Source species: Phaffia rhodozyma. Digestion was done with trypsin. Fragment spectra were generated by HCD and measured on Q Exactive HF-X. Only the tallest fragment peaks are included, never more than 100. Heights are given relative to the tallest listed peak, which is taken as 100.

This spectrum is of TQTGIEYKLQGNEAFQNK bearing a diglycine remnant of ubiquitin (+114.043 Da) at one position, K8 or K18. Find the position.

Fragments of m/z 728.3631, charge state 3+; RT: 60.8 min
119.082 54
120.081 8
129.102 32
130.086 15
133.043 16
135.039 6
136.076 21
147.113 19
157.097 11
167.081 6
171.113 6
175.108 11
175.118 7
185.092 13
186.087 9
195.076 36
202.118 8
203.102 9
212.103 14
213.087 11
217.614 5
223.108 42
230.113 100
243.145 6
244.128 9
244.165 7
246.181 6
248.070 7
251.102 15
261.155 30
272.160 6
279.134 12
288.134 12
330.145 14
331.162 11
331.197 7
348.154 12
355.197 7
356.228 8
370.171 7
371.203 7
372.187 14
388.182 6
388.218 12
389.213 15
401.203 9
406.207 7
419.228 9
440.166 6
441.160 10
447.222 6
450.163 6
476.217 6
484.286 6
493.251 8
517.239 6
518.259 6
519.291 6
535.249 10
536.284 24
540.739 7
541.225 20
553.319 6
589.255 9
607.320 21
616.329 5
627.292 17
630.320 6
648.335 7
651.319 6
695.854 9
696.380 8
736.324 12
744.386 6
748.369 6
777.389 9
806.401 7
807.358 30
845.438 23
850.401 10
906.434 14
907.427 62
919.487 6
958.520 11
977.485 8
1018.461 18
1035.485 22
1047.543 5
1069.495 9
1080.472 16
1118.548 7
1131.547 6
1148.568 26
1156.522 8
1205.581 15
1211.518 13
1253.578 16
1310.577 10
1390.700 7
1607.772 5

The observation of y4 at 536.284, y8 at 907.427 and y10 at 1148.568 is consistent with K8 and inconsistent with K18. K8 bears the modification, and the peptide is TQTGIEYK[+114.0429]LQGNEAFQNK.

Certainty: very strong
Identified fragments: 147.113 is y1 | 261.155 is y2 | 389.213 is y3 | 536.284 is y4 | 607.320 is y5 | 850.401 is y7 | 907.427 is y8 | 1035.485 is y9 | 1148.568 is y10 | 1390.700 is y11 | 695.854 is y11²⁺ | 777.389 is y12²⁺ | 977.485 is y16²⁺ | 230.113 is b2 | 331.162 is b3 | 388.182 is b4 | 518.259 is b8²⁺ | 129.102 is y1-H2O | 130.086 is y1-NH3 | 243.145 is y2-H2O | 244.128 is y2-NH3 | 371.203 is y3-H2O | 372.187 is y3-NH3 | 1018.461 is y9-NH3 | 212.103 is b2-H2O | 213.087 is b2-NH3 | 370.171 is b4-H2O | 202.118 is a2 | 272.160 is internal-TGI | 330.145 is internal-EAF-H2O | 348.154 is internal-EAF | 401.203 is internal-TGIE | 476.217 is internal-EAFQ | 484.286 is internal-K[+114.0429]LQ | 517.239 is internal-EYK[+114.0429]-H2O | 519.291 is internal-YK[+114.0429]L | 535.249 is internal-EYK[+114.0429] | 648.335 is internal-IEYK[+114.0429] | 120.081 is imm. F | 136.076 is imm. Y